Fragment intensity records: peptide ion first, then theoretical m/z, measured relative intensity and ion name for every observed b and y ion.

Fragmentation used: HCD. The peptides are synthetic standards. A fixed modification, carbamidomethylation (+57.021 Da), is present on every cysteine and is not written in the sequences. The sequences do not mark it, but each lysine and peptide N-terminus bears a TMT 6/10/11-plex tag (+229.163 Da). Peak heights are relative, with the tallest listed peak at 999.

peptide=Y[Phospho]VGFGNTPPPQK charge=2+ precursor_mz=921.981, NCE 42
376.276 609 y1+
473.200 709 b1+
504.334 110 y2+
572.268 220 b2+
601.387 659 y3+
629.290 300 b3+
698.440 999 y4+
776.358 190 b4+
795.493 539 y5+
833.380 130 b5+
947.423 260 b6+
1048.470 30 b7+

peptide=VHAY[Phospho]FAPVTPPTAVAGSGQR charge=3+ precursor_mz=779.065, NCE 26
390.686 20 b4++
464.220 70 b5++
472.251 40 y10++
499.739 240 b6++
504.252 30 y5+
520.778 999 y11++
548.265 80 b7++
571.302 90 y12++
575.290 40 y6+
597.799 70 b8++
648.323 70 b9++
669.362 100 y14++
674.358 30 y7+
696.849 20 b10++
745.395 20 y8+
778.415 50 y16++
780.364 10 b4+
846.443 20 y9+
927.433 30 b5+
943.496 110 y10+
998.470 240 b6+
1040.548 270 y11+
1141.596 60 y12+
1194.591 60 b8+
1295.639 60 b9+
1337.717 30 y14+

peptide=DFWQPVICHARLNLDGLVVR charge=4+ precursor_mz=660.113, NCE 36
175.119 200 y1+
274.187 30 y2+
345.197 150 b1+
373.256 30 y3+
454.937 20 y12+++
492.266 629 b2+
508.281 30 y13+++
543.361 509 y5+
545.975 30 y14+++
577.854 30 y10++
611.349 70 y16+++
613.372 100 y11++
658.388 40 y6+
678.345 549 b3+
681.902 230 y12++
761.917 480 y13++
771.472 30 y7+
806.403 559 b4+
818.459 729 y14++
867.993 200 y15++
885.515 50 y8+
916.520 999 y16++
998.599 40 y9+
1002.525 40 b6+
1076.552 20 b16++

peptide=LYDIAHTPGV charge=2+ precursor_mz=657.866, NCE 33
175.108 30 y2+
272.160 999 y3+
343.254 60 b1+
373.208 200 y4+
471.766 509 b6++
506.318 30 b2+
510.267 20 y5+
522.290 609 b7++
570.816 40 b8++
599.327 90 b9++
621.345 310 b3+
734.429 200 b4+
805.466 669 b5+
942.525 210 b6+
1043.572 180 b7+

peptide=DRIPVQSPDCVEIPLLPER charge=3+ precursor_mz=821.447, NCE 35
175.119 260 y1+
251.153 80 b2++
307.695 20 b3++
345.197 60 b1+
356.221 20 b4++
362.721 90 y6++
401.214 240 y3+
405.755 50 b5++
469.785 210 b6++
501.298 70 b2+
513.301 180 b7++
514.298 110 y4+
561.827 30 b8++
614.382 50 b3+
619.341 649 b9++
627.382 70 y5+
699.356 350 b10++
719.374 20 y12++
724.435 999 y6+
748.890 210 b11++
813.411 829 b12++
837.519 280 y7+
869.953 260 b13++
918.480 40 b14++
938.562 90 b6+
966.562 330 y8+
975.022 70 b15++
1025.594 100 b7+
1031.564 20 b16++
1059.572 50 y18++
1065.630 130 y9+
1144.612 30 b18++
1225.661 230 y10+
1237.674 70 b9+
1340.688 80 y11+
1397.704 20 b10+
1437.741 150 y12+
1496.773 10 b11+
1524.773 50 y13+
1625.815 60 b12+
1738.900 20 b13+
1848.952 10 y16+

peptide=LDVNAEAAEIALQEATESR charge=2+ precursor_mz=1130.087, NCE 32
175.119 140 y1+
262.151 330 y2+
343.254 260 b1+
391.194 40 y3+
458.281 999 b2+
492.241 50 y4+
557.350 250 b3+
563.278 250 y5+
671.393 330 b4+
692.321 90 y6+
742.430 230 b5+
820.380 110 y7+
871.472 380 b6+
933.464 110 y8+
942.509 250 b7+
1004.501 200 y9+
1013.547 180 b8+
1117.585 220 y10+
1142.589 370 b9+
1246.627 130 y11+
1255.673 190 b10+
1317.664 190 y12+
1326.710 190 b11+
1388.702 310 y13+
1439.794 80 b12+
1517.744 210 y14+
1567.853 30 b13+
1588.781 170 y15+
1696.896 40 b14+
1702.824 230 y16+
1767.933 20 b15+
1801.893 250 y17+
1916.920 140 y18+

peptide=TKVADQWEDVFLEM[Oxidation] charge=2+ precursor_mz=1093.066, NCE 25
166.053 140 y1+
295.096 220 y2+
331.218 20 b1+
408.180 240 y3+
555.248 290 y4+
644.377 40 b7++
654.317 50 y5+
688.476 40 b2+
708.898 130 b8++
766.411 749 b9++
769.344 20 y6+
787.544 60 b3+
815.946 929 b10++
858.581 40 b4+
889.480 999 b11++
898.386 10 y7+
946.022 609 b12++
973.608 260 b5+
1010.543 739 b13++
1101.667 50 b6+
1212.524 20 y9+
1287.746 30 b7+
1416.789 30 b8+
1531.816 20 b9+
1630.884 40 b10+
1777.953 10 b11+

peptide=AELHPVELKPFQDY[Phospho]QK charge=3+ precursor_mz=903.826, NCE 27
301.207 50 b1+
376.276 110 y1+
430.250 130 b2+
543.334 190 b3+
617.789 80 y7++
680.393 370 b4+
738.453 999 b9++
747.364 170 y3+
796.418 80 y8++
852.960 150 y9++
860.514 120 b11++
862.391 50 y4+
917.481 50 y10++
924.543 60 b12++
982.056 300 b13++
1005.557 60 b7+
1015.542 490 y12++
1084.071 100 y13++
1140.613 100 y14++
1167.600 40 b15++
1234.571 260 y7+

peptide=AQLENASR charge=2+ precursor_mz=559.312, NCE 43
175.119 999 y1+
301.207 360 b1+
333.188 90 y3+
429.266 529 b2+
447.231 330 y4+
542.350 370 b3+
671.393 410 b4+
689.358 120 y6+
785.435 310 b5+
817.416 160 y7+
856.473 90 b6+
943.505 110 b7+

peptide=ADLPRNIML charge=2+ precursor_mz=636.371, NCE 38
132.102 20 y1+
263.142 130 y2+
301.207 130 b1+
391.740 240 b5++
416.234 999 b2+
448.761 240 b6++
505.303 130 b7++
529.318 619 b3+
570.823 210 b8++
626.371 30 b4+
646.370 30 y5+
743.423 290 y6+
856.507 629 y7+
971.534 80 y8+
1009.599 10 b7+